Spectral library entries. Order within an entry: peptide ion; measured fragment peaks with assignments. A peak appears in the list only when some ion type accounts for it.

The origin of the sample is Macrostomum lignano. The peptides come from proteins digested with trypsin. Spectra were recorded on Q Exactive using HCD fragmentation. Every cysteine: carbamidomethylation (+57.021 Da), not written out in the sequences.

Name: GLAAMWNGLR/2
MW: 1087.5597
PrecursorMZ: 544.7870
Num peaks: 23
104.053 169 imm. M
115.087 59 internal AA-CO
143.082 55 internal AA
143.118 999 a2+
158.092 35 y1-NH3+
159.092 118 imm. W
171.113 716 b2+
175.119 189 y1+
242.150 458 b3+
285.155 29 internal NGL
285.192 57 a4+
290.131 41 internal MW-CO
313.186 75 b4+
318.127 40 internal MW
345.225 100 y3+
358.150 29 internal WNG
442.241 94 y4-NH3+
459.267 217 y4+
628.320 43 y5-NH3+
645.347 571 y5+
776.388 427 y6+
847.425 362 y7+
918.462 392 y8+
Confidence in the match: firm

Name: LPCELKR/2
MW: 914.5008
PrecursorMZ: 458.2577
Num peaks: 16
102.055 85 imm. E
158.092 83 y1-NH3+
175.119 656 y1+
183.149 105 a2+
211.144 91 b2+
230.095 101 internal PC-CO
258.090 166 internal PC
290.081 59 internal CE
303.214 75 y2+
353.188 165 y5++
387.132 74 internal PCE
401.716 999 y6++
416.297 138 y3+
545.340 235 y4+
705.372 474 y5+
802.422 166 y6+
Confidence in the match: firm

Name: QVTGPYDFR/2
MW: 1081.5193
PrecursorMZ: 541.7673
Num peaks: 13
101.072 184 a1+
120.081 972 imm. F
136.076 639 imm. Y
158.092 163 y1-NH3+
175.119 558 y1+
200.140 521 a2+
210.124 173 b2-H2O+
322.187 999 y2+
349.167 157 y5++
600.278 152 y4+
697.331 210 y5+
754.353 287 y6+
855.400 648 y7+
Confidence in the match: firm

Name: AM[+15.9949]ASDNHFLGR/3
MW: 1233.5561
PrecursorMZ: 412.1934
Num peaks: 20
110.072 999 imm. H
112.087 86 imm. R-NH3
120.081 499 imm. F
155.082 333 b2-CH4SO+
158.093 127 y1-NH3+
159.076 77 internal AS
175.119 477 y1+
215.114 81 y2-NH3+
219.080 156 b2+
232.141 283 y2+
315.180 216 y5++
345.225 485 y3+
372.202 120 y6++
464.718 89 y8-NH3++
473.230 174 y8++
492.293 632 y4+
500.238 80 y9-NH3++
508.750 186 y9++
629.352 139 y5+
743.395 75 y6+
Confidence in the match: firm